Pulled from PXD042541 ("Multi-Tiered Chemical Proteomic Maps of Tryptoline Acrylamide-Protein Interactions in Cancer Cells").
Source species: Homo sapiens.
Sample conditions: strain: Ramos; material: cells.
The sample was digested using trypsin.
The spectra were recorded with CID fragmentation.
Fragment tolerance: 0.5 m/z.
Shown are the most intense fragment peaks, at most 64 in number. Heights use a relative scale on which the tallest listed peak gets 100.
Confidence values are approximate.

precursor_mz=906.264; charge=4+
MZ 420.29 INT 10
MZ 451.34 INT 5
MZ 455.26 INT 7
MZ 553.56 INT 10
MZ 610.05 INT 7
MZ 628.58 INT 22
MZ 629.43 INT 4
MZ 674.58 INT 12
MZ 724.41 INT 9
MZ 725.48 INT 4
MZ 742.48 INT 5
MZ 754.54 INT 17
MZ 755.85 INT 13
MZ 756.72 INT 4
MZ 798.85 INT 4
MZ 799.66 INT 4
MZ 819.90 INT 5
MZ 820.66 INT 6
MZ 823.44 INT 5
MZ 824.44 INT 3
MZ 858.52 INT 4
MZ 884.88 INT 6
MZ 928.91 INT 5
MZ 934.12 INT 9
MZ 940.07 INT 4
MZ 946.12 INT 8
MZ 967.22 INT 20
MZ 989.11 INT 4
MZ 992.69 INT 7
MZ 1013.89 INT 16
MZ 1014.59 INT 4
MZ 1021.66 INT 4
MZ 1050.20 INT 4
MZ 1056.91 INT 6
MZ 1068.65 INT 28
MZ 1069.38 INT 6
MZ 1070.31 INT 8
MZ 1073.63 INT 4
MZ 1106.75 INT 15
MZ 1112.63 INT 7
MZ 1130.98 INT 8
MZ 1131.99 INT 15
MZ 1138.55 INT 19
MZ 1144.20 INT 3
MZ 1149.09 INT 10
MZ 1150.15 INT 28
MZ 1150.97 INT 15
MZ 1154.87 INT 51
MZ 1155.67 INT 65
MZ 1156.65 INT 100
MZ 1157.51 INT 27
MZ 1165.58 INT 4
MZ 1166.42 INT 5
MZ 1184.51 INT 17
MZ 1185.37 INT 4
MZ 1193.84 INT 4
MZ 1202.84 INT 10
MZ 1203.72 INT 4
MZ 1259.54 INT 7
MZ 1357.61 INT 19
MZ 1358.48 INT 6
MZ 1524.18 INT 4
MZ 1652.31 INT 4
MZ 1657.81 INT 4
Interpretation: [TMTpro]-DGK[TMTpro]PVIEYQEEELLDK[TMTpro]VYSSVLR
Chance of being right: 0.99
Not ruled out: none
Molecular formula: C145[13C]21H268N32[15N]6O50 | Monoisotopic mass: 3621.0123 Da | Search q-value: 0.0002 | Species: Homo sapiens | Observed mass: 3621.027 Da | Order not fixed by the main ion series: G2-K3, P4-V5, L14-D15, Y18-L22
Peaks accounted for:
| m/z | ion |
|---|---|
| 420.29 | b1 |
| 455.26 | b3++ |
| 553.56 | b5++ |
| 610.05 | b6++ |
| 628.58 | y8++ |
| 674.58 | b7++ |
| 724.41 | y6 |
| 725.48 | y6 13C |
| 742.48 | y10++ |
| 755.85 | b8++ |
| 798.85 | y11++ |
| 823.44 | y7 |
| 824.44 | y7 13C |
| 934.12 | b16+++ |
| 940.07 | b11-H2O++ |
| 967.22 | b17+++ |
| 992.69 | y14++ |
| 1013.89 | b12++ |
| 1056.91 | y15++ |
| 1068.65 | y22+++ |
| 1070.31 | b13++ |
| 1138.55 | y16++ |
| 1150.15 | b22+++ |
| 1184.51 | b15++ |
| 1202.84 | y17++ |
| 1357.61 | y20++ |